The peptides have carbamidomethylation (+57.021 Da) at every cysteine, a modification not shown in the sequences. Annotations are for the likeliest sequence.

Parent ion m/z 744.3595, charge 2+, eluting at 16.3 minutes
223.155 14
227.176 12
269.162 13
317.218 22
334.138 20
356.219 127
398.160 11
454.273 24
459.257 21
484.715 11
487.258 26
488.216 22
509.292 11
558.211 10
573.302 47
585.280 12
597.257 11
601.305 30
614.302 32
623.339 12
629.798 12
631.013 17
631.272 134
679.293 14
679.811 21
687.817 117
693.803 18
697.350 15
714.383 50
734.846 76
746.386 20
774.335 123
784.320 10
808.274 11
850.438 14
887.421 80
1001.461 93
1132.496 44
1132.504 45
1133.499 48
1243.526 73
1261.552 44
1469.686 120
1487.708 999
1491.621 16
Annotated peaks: {"y3": 317.218, "y4": 454.273, "y5": 614.302, "y6": 774.335, "y7": 887.421, "y8": 1001.461, "y9": 1132.504, "y10": 1261.552, "y10(2+)": 631.272, "y11(2+)": 687.817, "b2": 227.176, "b3": 356.219, "b4": 487.258, "b5": 601.305, "b6": 714.383, "y10-H2O": 1243.526, "b6-NH3": 697.350, "a5": 573.302, "prec": 1487.708, "LEMN internal": 488.216, "y9 M+1": 1133.499}
Suggested sequence: ILEMNICCHLGK, probability 99%
Mods: only the fixed ones
Intensity explained: 80%
Backbone bonds with an ion: 9 of 11
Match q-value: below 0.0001
Source protein: ATP-grasp domain-containing protein (Amuc_0730, B2UQ32)
Location: 289-300
Precursor neutral mass: 1486.704 Da

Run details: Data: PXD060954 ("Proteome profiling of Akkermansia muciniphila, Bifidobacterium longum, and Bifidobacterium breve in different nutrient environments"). The sample analysed here came from Akkermansia muciniphila ATCC BAA-835. Experimental condition: strain: ATCC BAA-835; treatment: monoculture; medium: BHI base medium; material: cell pellet; time: 24 h. Proteolysis: trypsin. MS/MS acquired on timsTOF Pro.